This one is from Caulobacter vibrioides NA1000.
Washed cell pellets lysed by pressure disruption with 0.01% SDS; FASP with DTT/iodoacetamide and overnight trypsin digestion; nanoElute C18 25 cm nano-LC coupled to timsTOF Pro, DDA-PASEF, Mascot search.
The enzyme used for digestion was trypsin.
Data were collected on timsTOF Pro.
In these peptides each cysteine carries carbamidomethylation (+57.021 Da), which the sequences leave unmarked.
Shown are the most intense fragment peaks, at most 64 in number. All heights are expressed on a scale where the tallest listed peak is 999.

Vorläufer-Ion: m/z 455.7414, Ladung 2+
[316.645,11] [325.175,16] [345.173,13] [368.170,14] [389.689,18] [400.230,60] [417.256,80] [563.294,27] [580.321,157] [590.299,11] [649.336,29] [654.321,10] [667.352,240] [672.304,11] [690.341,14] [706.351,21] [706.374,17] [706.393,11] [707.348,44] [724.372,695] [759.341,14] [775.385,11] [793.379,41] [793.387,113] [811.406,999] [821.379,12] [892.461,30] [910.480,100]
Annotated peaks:
y3 +NKR 417.26
y4 +Y 580.32
y5 +S 667.35
y6 +G 724.37
y7 +S 811.41
y3-17 400.23
y4-17 563.29
y5-18 649.34
y5-18^2 325.18
y6-17 707.35
precursor 910.48
Plausible peptides:
- VSGSYNKR (confidence 0.99)
Mods: none; Chemical formula: C38H63N13O13; Theoretical neutral mass: 909.4668 Da; Error: +1.6 ppm; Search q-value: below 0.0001; Protein: TonB-dependent receptor (CCNA_01042, A0A0H3C705); Organism: Caulobacter vibrioides; Order not fixed by the main ion series: N6-R8